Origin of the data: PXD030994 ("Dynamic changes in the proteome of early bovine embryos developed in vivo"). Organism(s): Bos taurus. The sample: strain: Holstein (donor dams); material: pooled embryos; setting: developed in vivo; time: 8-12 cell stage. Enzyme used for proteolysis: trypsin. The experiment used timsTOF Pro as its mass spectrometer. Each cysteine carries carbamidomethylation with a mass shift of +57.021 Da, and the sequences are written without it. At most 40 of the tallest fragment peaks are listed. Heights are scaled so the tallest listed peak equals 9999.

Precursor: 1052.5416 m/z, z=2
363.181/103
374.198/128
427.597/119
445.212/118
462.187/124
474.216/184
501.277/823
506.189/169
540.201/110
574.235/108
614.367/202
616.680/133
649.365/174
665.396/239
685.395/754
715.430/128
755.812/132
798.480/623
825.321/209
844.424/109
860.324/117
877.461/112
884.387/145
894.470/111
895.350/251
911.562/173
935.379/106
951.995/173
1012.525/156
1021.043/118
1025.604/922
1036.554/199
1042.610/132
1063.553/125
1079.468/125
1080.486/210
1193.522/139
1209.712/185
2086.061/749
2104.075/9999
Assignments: 501.277 y5; 614.367 y6; 685.395 y7; 798.480 y8; 911.562 y9; 1025.604 y10; 1209.712 y12; 895.350 b10; 1079.468 b12; 1193.522 b13; 2104.075 precursor
Possible identities:
1. GFGGAM[Oxidation]TDAAALNILALSPAAR [90%]
Chemical formula: C91H150N26O29S
Calculated mass: 2103.0783 Da
Error: -4.6 ppm
Matched intensity: 75%
Backbone bonds with an ion: 7 of 21
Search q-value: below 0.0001
Source protein: Lysosomal acid glucosylceramidase (GBA1, Q2KHZ8)
Position in protein: 119-140
Protein's organism: Bos taurus
Precursor neutral mass: 2103.069 Da